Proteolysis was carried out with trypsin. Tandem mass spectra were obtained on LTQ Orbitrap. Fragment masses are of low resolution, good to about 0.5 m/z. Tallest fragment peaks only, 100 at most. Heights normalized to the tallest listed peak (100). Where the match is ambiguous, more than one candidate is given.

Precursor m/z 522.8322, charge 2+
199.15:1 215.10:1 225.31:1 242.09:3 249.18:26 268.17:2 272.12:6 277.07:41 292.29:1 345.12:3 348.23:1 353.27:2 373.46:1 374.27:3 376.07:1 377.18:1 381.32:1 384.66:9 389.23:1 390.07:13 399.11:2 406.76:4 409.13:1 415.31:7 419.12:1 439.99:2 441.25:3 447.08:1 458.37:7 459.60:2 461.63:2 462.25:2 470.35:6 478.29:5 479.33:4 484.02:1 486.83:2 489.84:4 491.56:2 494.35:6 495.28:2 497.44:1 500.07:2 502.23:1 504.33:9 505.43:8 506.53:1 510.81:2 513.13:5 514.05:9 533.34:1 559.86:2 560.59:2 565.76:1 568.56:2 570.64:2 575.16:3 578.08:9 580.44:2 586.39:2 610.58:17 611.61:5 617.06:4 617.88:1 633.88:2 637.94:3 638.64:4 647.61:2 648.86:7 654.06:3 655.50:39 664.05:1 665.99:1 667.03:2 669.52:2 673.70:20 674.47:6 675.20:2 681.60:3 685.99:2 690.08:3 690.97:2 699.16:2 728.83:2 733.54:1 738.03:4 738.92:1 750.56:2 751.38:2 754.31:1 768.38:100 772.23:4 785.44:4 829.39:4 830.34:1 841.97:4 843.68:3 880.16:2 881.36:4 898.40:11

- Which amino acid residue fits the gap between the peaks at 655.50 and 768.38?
  Gap 112.88: leucine or isoleucine (L/I), residue mass 113.08.

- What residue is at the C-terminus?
  It is lysine (K).

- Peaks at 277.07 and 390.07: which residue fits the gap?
  Observed 113.00, residue mass 113.08, matched to leucine or isoleucine (L/I).

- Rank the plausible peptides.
  YLLQGPLLK
Posterior probability: 98%

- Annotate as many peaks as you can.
  242.09 -> y2-18, 249.18 -> a2, 277.07 -> b2, 384.66 -> y7^2, 390.07 -> b3, 470.35 -> y4, 514.05 -> precursor-18^2, 575.16 -> b5, 655.50 -> y6, 768.38 -> y7, 785.44 -> b7, 898.40 -> b8

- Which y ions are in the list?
  y4, y6 and y7.

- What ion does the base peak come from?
  The identity of the m/z 768.38 peak is y7: the last 7 residues (LQGPLLK), charge 1+.

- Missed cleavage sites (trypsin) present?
  It has none.

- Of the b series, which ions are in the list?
  b2, b3, b5, b7 and b8.